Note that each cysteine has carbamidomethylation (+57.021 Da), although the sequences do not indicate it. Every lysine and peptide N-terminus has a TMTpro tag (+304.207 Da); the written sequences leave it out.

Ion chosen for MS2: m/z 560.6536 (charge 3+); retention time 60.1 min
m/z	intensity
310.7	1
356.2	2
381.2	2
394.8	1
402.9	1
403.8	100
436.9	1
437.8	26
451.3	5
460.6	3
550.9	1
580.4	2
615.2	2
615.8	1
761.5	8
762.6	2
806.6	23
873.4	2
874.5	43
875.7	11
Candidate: DNGGLIPEEK
Probability: 0.90
Alternatives: none
PTMs: only the fixed ones | Calculated monoisotopic mass: 1678.9387 Da | Error: +0.2 ppm | Matched intensity: 92% | Backbone bonds with an ion: 3 of 9 | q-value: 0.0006 | Neutral mass: 1678.939 Da | Order not shown by the fragments: D1-L5, P7-E8, E9-K10
Interpreted peaks: 381.2 b5²⁺, 403.8 y4²⁺, 437.8 b6²⁺, 460.6 y5²⁺, 580.4 y2, 761.5 b5, 762.6 b5+i, 806.6 y4, 874.5 b6, 875.7 b6+i

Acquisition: Derived from Mus musculus. Mouse liver proteins digested with trypsin, peptides labelled with TMTpro 16-plex, pooled 1:1 across channels, C18 SPE; Orbitrap Eclipse LC-MS with hrMS2, SPS-MS3 or RTS-MS3 acquisition, with or without FAIMS. Sample conditions: material: liver; mixed channels: liver from 8 mouse strains (129S1/SvImJ, A/J, C57BL/6J, CAST/EiJ, NOD/ShiLtJ, NZO/HlLtJ, PWK/PhJ, WSB/EiJ). The protein sample was treated with trypsin for digestion. MS instrument: Orbitrap Eclipse | fragmentation: CID. Low-resolution MS/MS; allow 0.5 m/z on fragment masses.